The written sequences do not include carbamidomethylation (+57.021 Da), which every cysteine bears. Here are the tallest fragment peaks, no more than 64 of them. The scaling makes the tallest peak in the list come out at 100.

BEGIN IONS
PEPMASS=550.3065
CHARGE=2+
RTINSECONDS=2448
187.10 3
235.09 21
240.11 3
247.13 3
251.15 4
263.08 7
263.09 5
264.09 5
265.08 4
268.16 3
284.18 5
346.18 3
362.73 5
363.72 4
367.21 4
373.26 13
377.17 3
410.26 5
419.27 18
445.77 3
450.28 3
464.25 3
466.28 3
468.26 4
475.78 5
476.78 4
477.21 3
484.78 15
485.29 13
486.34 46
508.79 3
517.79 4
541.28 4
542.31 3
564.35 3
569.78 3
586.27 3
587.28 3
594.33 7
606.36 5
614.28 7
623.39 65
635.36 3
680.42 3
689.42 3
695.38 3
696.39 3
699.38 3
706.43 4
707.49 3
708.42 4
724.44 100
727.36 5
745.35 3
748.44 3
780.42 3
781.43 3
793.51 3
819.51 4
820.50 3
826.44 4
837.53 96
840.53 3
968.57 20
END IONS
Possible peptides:
1. MMLTHLVVR (99%)
Mods: none
Molecular formula: C48H86N14O11S2
Backbone bonds with an ion: 7 of 8
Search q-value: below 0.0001
Measured neutral mass: 1098.598 Da
Peak annotations: y6 (724.44); y7 (837.53); y5 (623.39); y4 (486.34); a2 (235.09); y8 (968.57); y7^2 (419.27); y8^2 (484.78); y3 (373.26); b5 (614.28); y8-H2O^2 (475.78); b2 (263.09); y7-H2O^2 (410.26); b6 (727.36); y6^2 (362.73); y5-NH3 (606.36); b7 (826.44); y6-H2O (706.43); int HL (251.15); y7-H2O (819.51); int MLT (346.18); y7-NH3 (820.50)

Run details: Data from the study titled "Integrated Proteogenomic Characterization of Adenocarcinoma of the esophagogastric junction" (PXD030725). In terms of species, the sample is from Homo sapiens. The peptides come from proteins digested with trypsin. Measured on autoflex.